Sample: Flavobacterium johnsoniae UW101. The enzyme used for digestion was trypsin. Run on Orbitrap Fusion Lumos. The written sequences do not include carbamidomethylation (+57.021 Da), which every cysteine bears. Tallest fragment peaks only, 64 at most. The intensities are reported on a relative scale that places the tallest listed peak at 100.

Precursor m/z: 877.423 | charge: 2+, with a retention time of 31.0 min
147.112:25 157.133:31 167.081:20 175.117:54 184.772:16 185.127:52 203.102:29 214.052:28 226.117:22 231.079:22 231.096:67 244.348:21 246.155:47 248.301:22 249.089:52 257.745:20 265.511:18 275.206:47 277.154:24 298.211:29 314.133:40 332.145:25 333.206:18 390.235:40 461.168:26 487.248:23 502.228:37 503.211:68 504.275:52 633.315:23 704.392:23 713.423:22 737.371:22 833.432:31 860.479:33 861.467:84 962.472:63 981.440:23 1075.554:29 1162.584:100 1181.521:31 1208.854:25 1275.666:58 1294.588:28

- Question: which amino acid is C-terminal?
  Lysine, K.

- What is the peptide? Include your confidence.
  - TETM[Oxidation]ISLEESINDKK (confidence 0.99)

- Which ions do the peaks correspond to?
  y1 147.11 | a2 203.10 | internal TM[Oxidation]-H2O 231.08 | b2 231.10 | internal TM[Oxidation] 249.09 | y2 275.21 | b3-H2O 314.13 | b3 332.15 | y3 390.24 | b4-H2O 461.17 | y4-NH3 487.25 | y4 504.28 | y6 704.39 | y7 833.43 | y8 962.47 | y9 1075.55 | y10 1162.58 | y11 1275.67

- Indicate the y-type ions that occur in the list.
  y1, y2, y3, y4, y6, y7, y8, y9, y10 and y11.